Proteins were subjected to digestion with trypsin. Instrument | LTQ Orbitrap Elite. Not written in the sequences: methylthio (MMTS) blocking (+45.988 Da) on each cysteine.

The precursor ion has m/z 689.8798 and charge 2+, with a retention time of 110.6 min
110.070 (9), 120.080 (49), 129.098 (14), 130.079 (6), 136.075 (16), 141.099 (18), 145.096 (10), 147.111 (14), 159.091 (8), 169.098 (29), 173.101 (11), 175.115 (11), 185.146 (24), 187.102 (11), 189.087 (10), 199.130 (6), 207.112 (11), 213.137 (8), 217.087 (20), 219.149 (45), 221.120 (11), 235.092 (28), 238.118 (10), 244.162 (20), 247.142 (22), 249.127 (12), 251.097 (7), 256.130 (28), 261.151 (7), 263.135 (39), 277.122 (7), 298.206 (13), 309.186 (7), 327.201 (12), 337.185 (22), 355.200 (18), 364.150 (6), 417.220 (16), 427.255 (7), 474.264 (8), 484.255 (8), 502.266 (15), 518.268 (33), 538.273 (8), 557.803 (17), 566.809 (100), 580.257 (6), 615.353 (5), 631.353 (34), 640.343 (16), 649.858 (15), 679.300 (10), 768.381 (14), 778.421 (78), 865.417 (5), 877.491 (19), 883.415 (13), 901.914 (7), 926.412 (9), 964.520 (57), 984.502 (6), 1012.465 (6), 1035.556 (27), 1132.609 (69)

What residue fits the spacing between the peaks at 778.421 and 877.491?
The gap equals 99.070 and corresponds to valine (V), which has a residue mass of 99.068.

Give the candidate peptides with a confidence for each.
VFPASVFITGANR 0.99

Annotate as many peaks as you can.
566.809 y11^2+, 778.421 y7, 1132.609 y11, 964.520 y9, 120.080 immonium F, 219.149 a2, 631.353 y6, 518.268 y5, 169.098 internal PA, 256.130 internal PAS, 1035.556 y10, 247.142 b2, 877.491 y8, 355.200 internal PASV, 557.803 y11-H2O^2+, 417.220 y4, 640.343 y12^2+, 502.266 b5, 238.118 internal PAS-H2O, 484.255 b5-H2O, 615.353 internal PASVFI

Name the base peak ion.
mz=566.809; ion=y11^2+; description=the last 11 residues (PASVFITGANR), charge 2+

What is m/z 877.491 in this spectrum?
The peak at m/z 877.491 is assigned to y8, which represents the last 8 residues (VFITGANR), charge 1+.